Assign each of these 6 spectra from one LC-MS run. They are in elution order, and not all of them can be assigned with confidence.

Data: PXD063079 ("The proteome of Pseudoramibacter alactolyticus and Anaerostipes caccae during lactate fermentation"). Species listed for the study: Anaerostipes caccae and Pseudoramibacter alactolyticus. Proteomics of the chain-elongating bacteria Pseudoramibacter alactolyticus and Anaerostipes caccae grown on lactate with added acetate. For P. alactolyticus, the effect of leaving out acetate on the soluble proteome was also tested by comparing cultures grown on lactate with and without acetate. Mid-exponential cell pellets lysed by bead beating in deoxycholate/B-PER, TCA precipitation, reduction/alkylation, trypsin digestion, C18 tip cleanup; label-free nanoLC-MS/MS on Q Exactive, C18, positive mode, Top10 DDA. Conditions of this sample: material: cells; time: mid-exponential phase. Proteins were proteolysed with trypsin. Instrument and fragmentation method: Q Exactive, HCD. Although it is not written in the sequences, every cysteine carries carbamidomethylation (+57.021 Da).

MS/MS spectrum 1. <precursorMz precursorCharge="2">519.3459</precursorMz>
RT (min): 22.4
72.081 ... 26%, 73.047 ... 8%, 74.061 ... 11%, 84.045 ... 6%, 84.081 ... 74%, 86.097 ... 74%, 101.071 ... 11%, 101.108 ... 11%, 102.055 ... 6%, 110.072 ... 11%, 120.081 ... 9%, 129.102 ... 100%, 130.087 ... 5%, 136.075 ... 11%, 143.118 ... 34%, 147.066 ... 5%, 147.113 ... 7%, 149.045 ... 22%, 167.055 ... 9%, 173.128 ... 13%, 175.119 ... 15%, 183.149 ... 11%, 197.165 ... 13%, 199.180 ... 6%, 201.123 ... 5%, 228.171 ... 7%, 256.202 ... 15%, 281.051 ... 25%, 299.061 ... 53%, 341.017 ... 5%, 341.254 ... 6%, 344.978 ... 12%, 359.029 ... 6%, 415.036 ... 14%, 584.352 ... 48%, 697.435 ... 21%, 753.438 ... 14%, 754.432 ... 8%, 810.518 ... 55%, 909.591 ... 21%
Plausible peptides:
  KVILPQAIR - good
Intensity explained: 46%
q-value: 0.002
Precursor neutral mass: 1036.677 Da
Annotated peaks: 72.081 is imm(V); 84.045 is imm(Q-NH3); 84.081 is imm(K-NH3); 86.097 is imm(L/I); 101.071 is imm(Q); 101.108 is a1; 175.119 is y1; 228.171 is b2; 341.254 is b3; 584.352 is y5; 697.435 is y6; 810.518 is y7; 909.591 is y8

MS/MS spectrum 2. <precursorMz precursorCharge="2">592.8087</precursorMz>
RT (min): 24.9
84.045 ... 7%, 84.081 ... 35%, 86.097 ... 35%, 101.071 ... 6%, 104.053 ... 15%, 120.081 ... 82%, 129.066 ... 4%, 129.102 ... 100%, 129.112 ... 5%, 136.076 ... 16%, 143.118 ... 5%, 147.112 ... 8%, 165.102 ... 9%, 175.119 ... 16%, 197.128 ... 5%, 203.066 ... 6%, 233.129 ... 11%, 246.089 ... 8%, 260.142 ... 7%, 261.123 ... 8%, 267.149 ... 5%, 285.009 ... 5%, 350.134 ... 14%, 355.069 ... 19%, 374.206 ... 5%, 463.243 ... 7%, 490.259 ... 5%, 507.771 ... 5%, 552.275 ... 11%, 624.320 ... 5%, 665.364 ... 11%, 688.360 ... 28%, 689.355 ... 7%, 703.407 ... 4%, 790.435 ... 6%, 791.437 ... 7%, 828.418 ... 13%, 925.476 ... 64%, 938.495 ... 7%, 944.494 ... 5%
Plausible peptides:
  MKPYIFTER - good
Intensity explained: 56%
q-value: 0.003
Taxon: Pseudoramibacter alactolyticus
Precursor neutral mass: 1183.603 Da
Annotated peaks: 84.045 is imm(E-H2O); 84.081 is imm(K-NH3); 86.097 is imm(L/I); 104.053 is imm(M); 120.081 is imm(F); 129.112 is imm(R); 136.076 is imm(Y); 175.119 is y1; 233.129 is internal-PY-CO; 260.142 is b2; 261.123 is internal-PY; 374.206 is internal-PYI; 463.243 is y7++; 552.275 is y4; 665.364 is y5; 828.418 is y6; 925.476 is y7

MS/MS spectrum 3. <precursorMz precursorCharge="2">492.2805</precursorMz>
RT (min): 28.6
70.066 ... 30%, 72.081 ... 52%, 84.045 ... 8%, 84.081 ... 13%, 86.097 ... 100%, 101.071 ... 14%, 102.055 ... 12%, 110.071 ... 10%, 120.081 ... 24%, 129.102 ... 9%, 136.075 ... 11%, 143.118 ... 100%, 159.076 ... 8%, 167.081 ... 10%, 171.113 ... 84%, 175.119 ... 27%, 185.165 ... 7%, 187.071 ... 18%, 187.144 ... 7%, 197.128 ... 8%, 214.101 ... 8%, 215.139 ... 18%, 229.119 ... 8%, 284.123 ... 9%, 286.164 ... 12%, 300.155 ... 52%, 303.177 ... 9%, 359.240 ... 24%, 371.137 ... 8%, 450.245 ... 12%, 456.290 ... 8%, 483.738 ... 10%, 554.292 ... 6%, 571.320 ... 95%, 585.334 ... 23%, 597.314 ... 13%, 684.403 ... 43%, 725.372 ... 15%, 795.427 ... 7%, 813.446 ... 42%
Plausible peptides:
  AVEIPDAIR - fair
Precursor neutral mass: 982.546 Da
Annotated peaks: 70.066 is imm(P); 72.081 is imm(V); 84.045 is imm(E-H2O); 86.097 is imm(L/I); 102.055 is imm(E); 143.118 is a2; 159.076 is internal-DA-CO; 171.113 is b2; 175.119 is y1; 187.071 is internal-DA; 229.119 is internal-VE; 284.123 is internal-PDA; 286.164 is y5++; 300.155 is b3; 359.240 is y3; 554.292 is y5-NH3; 571.320 is y5; 684.403 is y6; 813.446 is y7

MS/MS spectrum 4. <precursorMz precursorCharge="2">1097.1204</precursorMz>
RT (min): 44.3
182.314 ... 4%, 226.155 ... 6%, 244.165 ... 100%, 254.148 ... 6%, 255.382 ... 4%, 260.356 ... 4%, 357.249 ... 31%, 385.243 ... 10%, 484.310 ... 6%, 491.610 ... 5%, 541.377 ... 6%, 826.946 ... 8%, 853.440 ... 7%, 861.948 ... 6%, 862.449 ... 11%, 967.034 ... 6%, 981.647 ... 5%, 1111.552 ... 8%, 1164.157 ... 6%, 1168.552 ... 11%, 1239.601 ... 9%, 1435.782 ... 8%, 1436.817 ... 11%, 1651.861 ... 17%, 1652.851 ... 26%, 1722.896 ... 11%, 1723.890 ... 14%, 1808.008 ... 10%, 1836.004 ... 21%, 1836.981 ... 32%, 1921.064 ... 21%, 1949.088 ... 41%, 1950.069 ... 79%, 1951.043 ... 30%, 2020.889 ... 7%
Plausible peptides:
  K(+42.01)AVLGKMAYYLEGIKELPK - speculative
  KAVLGKMAYYLEGIK(+42.01)ELPK - speculative
  KAVLGK(+42.01)MAYYLEGIKELPK - speculative
Precursor neutral mass: 2192.226 Da
Annotated peaks (best match): 226.155 is y2-H2O; 244.165 is y2; 357.249 is y3; 484.310 is internal-IKEL; 861.948 is y15-NH3++; 862.449 is y15-NH3++ iso1; 967.034 is b17-NH3++; 1722.896 is y15-NH3; 1723.890 is y15-NH3 iso1; 1836.004 is y16-NH3; 1836.981 is b16; 1950.069 is b17

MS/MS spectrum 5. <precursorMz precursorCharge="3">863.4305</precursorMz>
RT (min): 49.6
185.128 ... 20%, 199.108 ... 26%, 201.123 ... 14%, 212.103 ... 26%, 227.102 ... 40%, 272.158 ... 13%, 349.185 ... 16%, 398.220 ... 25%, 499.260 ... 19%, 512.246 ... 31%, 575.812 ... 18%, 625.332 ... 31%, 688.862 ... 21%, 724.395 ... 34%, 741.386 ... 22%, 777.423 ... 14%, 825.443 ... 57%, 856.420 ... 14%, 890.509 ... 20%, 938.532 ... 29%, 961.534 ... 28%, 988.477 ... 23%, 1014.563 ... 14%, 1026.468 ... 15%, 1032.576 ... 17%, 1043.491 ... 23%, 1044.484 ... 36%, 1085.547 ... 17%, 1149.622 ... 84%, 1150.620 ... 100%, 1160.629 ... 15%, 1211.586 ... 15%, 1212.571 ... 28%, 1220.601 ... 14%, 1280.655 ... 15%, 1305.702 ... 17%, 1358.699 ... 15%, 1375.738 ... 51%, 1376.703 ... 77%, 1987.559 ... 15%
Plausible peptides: no reliable match
Precursor neutral mass: 2587.270 Da

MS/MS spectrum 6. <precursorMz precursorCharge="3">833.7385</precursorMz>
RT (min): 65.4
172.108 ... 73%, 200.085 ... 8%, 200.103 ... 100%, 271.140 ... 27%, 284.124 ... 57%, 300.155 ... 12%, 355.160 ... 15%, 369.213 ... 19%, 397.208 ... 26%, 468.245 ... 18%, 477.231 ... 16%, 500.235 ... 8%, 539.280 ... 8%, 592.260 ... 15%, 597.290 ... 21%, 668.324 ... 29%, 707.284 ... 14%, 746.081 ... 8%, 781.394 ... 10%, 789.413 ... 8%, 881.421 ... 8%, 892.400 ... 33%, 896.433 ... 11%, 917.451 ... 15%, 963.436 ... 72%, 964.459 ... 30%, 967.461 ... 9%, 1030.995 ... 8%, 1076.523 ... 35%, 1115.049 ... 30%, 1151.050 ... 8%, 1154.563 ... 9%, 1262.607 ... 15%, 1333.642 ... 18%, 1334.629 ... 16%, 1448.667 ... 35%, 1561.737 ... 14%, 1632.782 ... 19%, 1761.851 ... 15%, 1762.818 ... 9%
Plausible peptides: none found
Precursor neutral mass: 2498.194 Da